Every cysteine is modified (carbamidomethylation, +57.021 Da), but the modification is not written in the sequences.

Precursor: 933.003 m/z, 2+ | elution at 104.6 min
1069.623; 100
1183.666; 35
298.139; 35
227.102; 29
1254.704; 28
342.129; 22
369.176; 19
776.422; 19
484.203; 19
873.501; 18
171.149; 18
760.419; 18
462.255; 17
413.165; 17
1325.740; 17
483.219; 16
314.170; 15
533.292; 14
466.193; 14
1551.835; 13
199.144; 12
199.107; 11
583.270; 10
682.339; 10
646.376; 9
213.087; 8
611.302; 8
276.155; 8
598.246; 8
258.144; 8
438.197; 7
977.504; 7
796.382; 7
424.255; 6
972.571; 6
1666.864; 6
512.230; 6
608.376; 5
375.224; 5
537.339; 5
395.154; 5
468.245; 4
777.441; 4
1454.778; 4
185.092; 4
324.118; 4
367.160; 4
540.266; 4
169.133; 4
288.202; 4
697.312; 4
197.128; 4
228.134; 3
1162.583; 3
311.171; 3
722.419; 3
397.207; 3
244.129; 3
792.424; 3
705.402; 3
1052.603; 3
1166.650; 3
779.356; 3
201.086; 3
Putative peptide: VVDPEAANPVLNLASVEK, probability 0.99
Modifications: none | Formula: C82H137N21O28 | Bonds covered: 15 of 17 | From protein: Succinate dehydrogenase flavoprotein subunit (sdhA, Q5LXE8) | Observed mass: 1863.991 Da
Fragment annotation:
m/z 169.133: internal PV-CO
m/z 171.149: a2
m/z 185.092: internal DP-CO
m/z 197.128: internal PV
m/z 199.107: internal PE-CO
m/z 199.144: b2
m/z 201.086: internal EA
m/z 213.087: internal DP
m/z 227.102: internal PE
m/z 228.134: internal LN
m/z 258.144: y2-H2O
m/z 276.155: y2
m/z 298.139: internal PEA
m/z 311.171: internal NPV
m/z 314.170: b3
m/z 324.118: internal DPE-H2O
m/z 342.129: internal DPE
m/z 369.176: internal PEAA
m/z 375.224: y3
m/z 413.165: internal DPEA
m/z 424.255: internal NPVL
m/z 462.255: y4
m/z 483.219: internal PEAAN
m/z 533.292: y5
m/z 537.339: internal PVLNL
m/z 540.266: b5
m/z 608.376: internal PVLNLA
m/z 611.302: b6
m/z 646.376: y6
m/z 682.339: b7
m/z 760.419: y7
m/z 776.422: y15++
m/z 779.356: b8-NH3
m/z 796.382: b8
m/z 873.501: y8
m/z 972.571: y9
m/z 1052.603: y10-NH3
m/z 1069.623: y10
m/z 1166.650: y11-NH3
m/z 1183.666: y11
m/z 1254.704: y12
m/z 1325.740: y13
m/z 1454.778: y14
m/z 1551.835: y15
m/z 1666.864: y16

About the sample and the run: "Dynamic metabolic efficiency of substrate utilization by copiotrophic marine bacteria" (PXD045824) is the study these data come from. Species in the dataset: Alteromonas macleodii and Ruegeria pomeroyi DSS-3. Experimental condition: strain: DSS-3; material: cells; medium: acetate. The peptides result from digestion with trypsin. Run on Orbitrap Fusion.